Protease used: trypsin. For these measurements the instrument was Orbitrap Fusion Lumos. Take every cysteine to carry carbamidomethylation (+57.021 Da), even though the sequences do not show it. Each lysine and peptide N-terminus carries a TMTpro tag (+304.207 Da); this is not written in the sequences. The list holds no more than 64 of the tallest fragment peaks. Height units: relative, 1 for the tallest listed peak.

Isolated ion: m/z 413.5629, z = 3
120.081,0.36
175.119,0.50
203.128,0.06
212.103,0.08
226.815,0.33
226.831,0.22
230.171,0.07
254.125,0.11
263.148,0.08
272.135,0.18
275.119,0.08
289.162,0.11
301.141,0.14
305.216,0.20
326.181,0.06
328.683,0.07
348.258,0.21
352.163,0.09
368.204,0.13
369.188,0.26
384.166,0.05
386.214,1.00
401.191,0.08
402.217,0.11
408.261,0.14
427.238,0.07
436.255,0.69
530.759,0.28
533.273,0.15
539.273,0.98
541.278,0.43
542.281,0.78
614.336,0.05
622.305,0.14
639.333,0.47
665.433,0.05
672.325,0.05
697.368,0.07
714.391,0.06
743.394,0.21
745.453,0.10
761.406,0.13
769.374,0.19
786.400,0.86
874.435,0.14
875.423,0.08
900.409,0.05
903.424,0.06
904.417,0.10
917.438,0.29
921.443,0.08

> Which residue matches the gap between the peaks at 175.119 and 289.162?
Measured gap 114.043 versus residue mass 114.043: a match to asparagine (N).

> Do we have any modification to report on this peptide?
No modification to report.

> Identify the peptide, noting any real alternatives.
MFNRPNR
Assignment confidence: near certain

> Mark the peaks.
386.21 y3, 786.40 y6-NH3, 436.26 b1, 175.12 y1, 639.33 y5-NH3, 120.08 imm F, 369.19 y3-NH3, 305.22 cleaved tag, 272.14 y2-NH3, 408.26 a1, 368.20 y3-H2O, 402.22 y6(2+), 289.16 y2, 212.10 int PN, 263.15 y4-NH3(2+), 697.37 b3, 427.24 b4(2+), 328.68 y5(2+)

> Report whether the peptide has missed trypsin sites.
No.

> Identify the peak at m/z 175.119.
m/z 175.119 is due to y1, that is, the last residue (R), charge 1+.

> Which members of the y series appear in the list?
y1, y2, y3, y5 and y6.

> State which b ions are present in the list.
b1, b3 and b4.